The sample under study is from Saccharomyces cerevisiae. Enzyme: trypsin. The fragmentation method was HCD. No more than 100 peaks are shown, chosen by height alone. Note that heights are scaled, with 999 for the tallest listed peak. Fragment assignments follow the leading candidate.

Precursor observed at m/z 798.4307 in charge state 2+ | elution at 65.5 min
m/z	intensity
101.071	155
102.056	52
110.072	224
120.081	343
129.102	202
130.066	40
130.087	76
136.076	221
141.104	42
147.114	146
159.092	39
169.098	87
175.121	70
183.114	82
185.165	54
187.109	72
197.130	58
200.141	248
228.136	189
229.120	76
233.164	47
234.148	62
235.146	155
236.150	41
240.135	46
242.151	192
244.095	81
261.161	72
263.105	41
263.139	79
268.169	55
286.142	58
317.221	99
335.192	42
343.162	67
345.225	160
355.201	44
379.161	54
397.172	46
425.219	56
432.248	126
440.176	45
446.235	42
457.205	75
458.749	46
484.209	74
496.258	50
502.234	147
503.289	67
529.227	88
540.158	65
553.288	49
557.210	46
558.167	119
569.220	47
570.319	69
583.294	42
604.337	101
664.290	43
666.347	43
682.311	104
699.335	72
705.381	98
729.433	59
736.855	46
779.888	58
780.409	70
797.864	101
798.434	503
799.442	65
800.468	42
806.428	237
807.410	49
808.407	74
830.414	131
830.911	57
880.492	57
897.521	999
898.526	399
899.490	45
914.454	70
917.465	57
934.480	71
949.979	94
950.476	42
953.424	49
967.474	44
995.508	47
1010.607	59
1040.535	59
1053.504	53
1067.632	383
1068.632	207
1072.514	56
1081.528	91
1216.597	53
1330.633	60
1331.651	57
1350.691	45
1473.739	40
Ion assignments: y1 175.12 | y3 345.23 | y7 729.43 | y8 800.47 | y9 897.52 | y10 1010.61 | y11 1067.63 | b5 529.23 | b7 699.34 | y9-NH3 880.49 | b6-NH3 569.22 | b7-NH3 682.31 | int. ALG 242.15 | int. GLP 268.17 | int. DGL 286.14 | Imm-E 102.06 | y9+i 898.53 | y11+i 1068.63
Best candidate: GDENLGLPALGVDGLR
Assignment confidence: very high
PTMs: none
Cleavages seen: 7 of 15
Residues the ladder does not order: G1-L5, L10-D13, G14-L15